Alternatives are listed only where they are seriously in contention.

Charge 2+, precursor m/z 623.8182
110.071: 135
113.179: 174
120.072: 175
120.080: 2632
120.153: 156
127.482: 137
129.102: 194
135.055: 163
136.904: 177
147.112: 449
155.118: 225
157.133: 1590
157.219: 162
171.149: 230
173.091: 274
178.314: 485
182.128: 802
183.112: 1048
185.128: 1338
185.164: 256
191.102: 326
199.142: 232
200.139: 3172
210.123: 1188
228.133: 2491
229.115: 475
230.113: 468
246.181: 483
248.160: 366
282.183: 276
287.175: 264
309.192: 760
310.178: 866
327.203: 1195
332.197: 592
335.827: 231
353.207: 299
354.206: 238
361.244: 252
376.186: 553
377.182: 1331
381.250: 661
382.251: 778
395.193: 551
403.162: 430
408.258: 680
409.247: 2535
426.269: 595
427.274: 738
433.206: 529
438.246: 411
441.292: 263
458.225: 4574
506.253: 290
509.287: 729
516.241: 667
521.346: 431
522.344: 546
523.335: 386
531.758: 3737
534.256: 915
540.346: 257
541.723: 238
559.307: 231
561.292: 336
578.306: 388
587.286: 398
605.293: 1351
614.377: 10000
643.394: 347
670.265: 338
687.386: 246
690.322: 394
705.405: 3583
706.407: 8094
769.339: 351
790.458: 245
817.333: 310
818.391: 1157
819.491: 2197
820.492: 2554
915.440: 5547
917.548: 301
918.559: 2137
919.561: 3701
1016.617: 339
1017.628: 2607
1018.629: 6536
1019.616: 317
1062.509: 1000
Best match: AIFPGAEEGEVK
Confidence in the match: almost certain
Close rivals: none found
Elemental formula: C56H87N13O19
Precursor error: -1.8 ppm
Intensity explained: 23%
Bond coverage: 7 of 11
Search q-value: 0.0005
Protein: Lysophospholipase (FGENESH: predicted gene_3.67, A0A0K3CB40)
Order taken from the database: A1-I2, G5-A6, E8-E10
Explained peaks:
m/z 120.080: immonium F
m/z 129.102: y1-H2O
m/z 147.112: y1
m/z 157.133: a2
m/z 185.128: b2
m/z 246.181: y2
m/z 332.197: b3
m/z 458.225: y9++
m/z 531.758: y10++
m/z 561.292: y5
m/z 690.322: y6
m/z 818.391: y8
m/z 915.440: y9
m/z 1062.509: y10
Probable co-eluting peptide: QVVVIPVAGPHK (2+, m/z 622.38): b2 228.133, b3 327.203, b4 426.269, y4 438.246, y7 705.405, y10 1016.617

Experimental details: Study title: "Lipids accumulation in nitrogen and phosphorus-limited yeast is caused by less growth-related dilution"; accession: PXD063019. Species listed for the study: Yarrowia lipolytica and Rhodotorula toruloides. Experimental condition: strain: IFO0880; material: cells; method: label-free data-dependent acquisition, Orbitrap Fusion Lumos. enzyme=trypsin. Fragmentation type: HCD.